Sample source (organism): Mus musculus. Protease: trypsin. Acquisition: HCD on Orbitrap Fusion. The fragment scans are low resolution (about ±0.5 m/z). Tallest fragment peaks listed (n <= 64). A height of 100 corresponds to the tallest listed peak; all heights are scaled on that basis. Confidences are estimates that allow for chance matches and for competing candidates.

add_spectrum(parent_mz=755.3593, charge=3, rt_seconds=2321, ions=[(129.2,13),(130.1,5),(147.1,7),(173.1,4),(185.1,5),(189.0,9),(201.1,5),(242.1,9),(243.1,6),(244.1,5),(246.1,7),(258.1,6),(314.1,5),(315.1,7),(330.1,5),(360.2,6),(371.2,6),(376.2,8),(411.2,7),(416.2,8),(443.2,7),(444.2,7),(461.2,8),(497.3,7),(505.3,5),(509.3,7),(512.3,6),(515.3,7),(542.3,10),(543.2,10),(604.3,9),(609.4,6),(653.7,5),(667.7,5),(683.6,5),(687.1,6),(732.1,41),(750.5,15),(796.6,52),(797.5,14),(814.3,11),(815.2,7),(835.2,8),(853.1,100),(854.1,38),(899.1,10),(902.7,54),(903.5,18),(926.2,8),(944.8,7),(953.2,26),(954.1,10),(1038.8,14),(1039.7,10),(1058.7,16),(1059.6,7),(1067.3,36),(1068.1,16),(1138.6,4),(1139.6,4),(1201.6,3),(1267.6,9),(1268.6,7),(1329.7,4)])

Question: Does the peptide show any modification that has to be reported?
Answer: No, nothing to report.

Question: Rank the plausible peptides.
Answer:
1) MGGNTVIEGVNDRADMVETQK (confidence 0.99)

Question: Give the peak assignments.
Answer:
y1-H2O	129.2
y1	147.1
b2	189.0
b3	246.1
y2-NH3	258.1
b4	360.2
y3	376.2
b5-H2O	443.2
b5-NH3	444.2
b5	461.2
y4	505.3
b6-H2O	542.3
b6-NH3	543.2
y5	604.3
y11++	653.7
y13++	732.1
y14++	796.6
y15++	853.1
y16++	902.7
y17++	953.2
y19++	1038.8
y20++	1067.3

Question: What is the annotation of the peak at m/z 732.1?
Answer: The signal at m/z 732.1 is annotated y13++: the last 13 residues (GVNDRADMVETQK), charge 2+.

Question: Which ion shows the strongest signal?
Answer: Identity of m/z 853.1: y15++ - the last 15 residues (IEGVNDRADMVETQK), charge 2+.

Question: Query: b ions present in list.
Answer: b2, b3, b4 and b5.

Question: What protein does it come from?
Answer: Unconventional myosin-Va (Myo5c, E9Q1F5), residues 288 to 308.